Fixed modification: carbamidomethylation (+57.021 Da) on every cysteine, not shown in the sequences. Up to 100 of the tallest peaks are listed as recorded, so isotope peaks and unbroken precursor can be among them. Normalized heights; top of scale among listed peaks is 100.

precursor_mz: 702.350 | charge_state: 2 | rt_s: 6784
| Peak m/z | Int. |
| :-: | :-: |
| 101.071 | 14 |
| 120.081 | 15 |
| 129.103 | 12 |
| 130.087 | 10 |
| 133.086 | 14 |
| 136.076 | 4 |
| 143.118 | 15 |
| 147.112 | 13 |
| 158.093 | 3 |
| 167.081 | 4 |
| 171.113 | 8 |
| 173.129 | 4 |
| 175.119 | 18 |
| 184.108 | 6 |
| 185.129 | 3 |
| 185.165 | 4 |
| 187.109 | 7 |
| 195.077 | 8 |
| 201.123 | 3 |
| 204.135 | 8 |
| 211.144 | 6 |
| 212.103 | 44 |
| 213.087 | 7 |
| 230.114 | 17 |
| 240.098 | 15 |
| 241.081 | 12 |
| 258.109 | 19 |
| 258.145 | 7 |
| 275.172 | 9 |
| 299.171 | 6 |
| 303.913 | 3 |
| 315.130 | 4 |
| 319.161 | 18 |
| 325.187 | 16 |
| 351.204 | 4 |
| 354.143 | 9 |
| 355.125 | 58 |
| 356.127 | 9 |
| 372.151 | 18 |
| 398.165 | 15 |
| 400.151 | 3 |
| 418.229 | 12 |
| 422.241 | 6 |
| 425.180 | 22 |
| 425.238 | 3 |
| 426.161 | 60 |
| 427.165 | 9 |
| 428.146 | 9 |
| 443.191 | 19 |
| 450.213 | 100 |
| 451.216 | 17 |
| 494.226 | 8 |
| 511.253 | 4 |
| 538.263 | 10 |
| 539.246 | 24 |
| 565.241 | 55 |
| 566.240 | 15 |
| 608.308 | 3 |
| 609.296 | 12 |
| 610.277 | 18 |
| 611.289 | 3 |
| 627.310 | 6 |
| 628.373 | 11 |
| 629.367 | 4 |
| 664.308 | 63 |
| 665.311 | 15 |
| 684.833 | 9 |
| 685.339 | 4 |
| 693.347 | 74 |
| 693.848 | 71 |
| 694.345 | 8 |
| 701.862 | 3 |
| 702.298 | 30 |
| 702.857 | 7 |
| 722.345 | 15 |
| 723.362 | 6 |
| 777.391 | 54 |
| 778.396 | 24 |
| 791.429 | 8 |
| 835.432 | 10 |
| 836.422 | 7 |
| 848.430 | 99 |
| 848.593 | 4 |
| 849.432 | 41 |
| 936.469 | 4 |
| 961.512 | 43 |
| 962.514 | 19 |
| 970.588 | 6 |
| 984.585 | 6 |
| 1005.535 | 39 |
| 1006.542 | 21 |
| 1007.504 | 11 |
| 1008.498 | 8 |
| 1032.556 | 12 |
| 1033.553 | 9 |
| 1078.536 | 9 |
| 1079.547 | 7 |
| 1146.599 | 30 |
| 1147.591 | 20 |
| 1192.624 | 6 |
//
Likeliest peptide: QENALAIVN[Deamidated]SGMR
Match probability: 0.99
Modified residues: deamidation on N9; Elemental formula: C57H98N18O21S; Monoisotopic mass: 1402.6875 Da; Bond coverage: 9 of 12; Protein match: Aldehyde oxidase (AOX1, Q06278); Location: 434-446; Protein's organism: Homo sapiens
Interpreted peaks:
101.07 → a1
158.09 → y1-NH3
175.12 → y1
185.13 → AL internal
230.11 → a2
240.10 → b2-H2O
241.08 → b2-NH3
258.11 → b2
299.17 → NAL internal
315.13 → ENA internal
354.14 → b3-H2O
355.13 → b3-NH3
356.13 → b3-NH3 13C
372.15 → b3
425.18 → b4-H2O
426.16 → b4-NH3
427.17 → b4-NH3 13C
443.19 → b4
450.21 → y4
451.22 → y4 13C
538.26 → b5-H2O
539.25 → b5-NH3
565.24 → y5
566.24 → y5 13C
609.30 → b6-H2O
610.28 → b6-NH3
627.31 → b6
664.31 → y6
665.31 → y6 13C
693.35 → precursor-H2O^2+
693.85 → precursor-H2O^2+ 13C
694.35 → precursor-H2O^2+ 13C2
723.36 → b7-NH3
777.39 → y7
778.40 → y7 13C
848.43 → y8
849.43 → y8 13C
936.47 → b9-H2O
961.51 → y9
962.51 → y9 13C
1032.56 → y10
1033.55 → y10 13C
1146.60 → y11

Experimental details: In terms of species, the sample is from Homo sapiens. Recorded for this sample: method: Q Exactive, LC-MS/MS. Proteins were proteolysed with trypsin. Precursors were fragmented using HCD.